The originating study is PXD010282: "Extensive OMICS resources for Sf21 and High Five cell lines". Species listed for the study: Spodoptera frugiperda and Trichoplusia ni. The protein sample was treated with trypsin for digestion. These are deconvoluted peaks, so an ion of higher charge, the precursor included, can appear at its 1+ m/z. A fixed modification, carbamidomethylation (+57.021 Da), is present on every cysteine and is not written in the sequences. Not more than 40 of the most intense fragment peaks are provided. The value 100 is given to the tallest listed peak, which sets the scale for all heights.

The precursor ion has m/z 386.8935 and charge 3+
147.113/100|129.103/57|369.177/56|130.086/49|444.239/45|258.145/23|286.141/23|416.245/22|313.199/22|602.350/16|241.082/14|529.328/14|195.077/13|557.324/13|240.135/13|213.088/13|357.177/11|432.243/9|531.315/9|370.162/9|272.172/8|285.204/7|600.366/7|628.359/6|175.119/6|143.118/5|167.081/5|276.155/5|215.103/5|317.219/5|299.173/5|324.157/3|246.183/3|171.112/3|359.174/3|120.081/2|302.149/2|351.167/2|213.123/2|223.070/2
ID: RGVMLAVDAVK - 0.50; else RGVMIAVDAVK - 0.50
I/L variants: identical fragment masses.
Measured neutral mass: 1157.659 Da
Fragment matches, taking the likeliest candidate: 147.113 y1+, 129.103 y1-H2O+, 130.086 y1-NH3+, 444.239 b4+, 286.141 internal AVD, 416.245 a4+, 313.199 b3+, 602.350 y6+, 529.328 a5+, 557.324 b5+, 357.177 internal AVDA, 432.243 y4+, 531.315 y5+, 285.204 a3+, 600.366 a6+, 628.359 b6+, 143.118 internal AV-CO, 215.103 internal VD, 317.219 y3+, 246.183 y2+, 171.112 internal AV